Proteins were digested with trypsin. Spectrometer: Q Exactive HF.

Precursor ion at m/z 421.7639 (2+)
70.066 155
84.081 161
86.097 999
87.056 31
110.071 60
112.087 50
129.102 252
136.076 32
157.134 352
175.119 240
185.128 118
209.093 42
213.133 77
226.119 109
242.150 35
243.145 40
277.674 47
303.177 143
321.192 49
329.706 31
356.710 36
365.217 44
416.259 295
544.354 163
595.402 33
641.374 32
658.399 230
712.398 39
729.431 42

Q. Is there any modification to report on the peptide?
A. No.

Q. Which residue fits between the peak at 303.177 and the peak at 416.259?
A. The residue mass of leucine or isoleucine (L/I) is 113.084, which matches the gap of 113.082.

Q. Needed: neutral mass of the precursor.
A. Mass (neutral) 841.513 Da, computed as (m/z − 1.00728) × 2.

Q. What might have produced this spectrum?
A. LANKLQR
Confidence in the match: firm, 99%

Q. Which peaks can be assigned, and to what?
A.
86.097,L/I immonium
157.134,a2
416.259,y3
175.119,y1
658.399,y5
544.354,y4
84.081,K-NH3 immonium
303.177,y2
185.128,b2
112.087,R-NH3 immonium
321.192,y5-NH3²⁺
365.217,y6²⁺
729.431,y6
243.145,NK internal
712.398,y6-NH3
356.710,y6-NH3²⁺
242.150,LQ internal
641.374,y5-NH3
329.706,y5²⁺
87.056,N immonium